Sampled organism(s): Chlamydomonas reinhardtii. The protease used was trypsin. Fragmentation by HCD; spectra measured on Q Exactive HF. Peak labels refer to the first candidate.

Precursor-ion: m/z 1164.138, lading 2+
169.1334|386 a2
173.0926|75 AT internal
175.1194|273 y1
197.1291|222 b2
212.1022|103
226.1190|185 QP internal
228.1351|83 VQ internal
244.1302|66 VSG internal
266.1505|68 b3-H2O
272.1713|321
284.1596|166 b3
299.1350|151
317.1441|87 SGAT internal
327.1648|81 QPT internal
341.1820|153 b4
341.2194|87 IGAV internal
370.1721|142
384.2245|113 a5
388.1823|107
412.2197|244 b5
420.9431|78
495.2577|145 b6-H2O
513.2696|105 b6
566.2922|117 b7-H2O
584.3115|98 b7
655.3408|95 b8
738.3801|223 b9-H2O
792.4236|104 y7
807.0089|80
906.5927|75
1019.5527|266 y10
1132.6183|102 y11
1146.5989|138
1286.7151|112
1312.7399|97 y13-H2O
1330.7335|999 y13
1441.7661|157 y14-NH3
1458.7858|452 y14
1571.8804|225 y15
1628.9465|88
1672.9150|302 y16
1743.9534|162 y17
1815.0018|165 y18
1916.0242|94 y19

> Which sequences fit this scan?
- PVSGATAATIQPTIGAVQVTTSTR (very strong, 99%)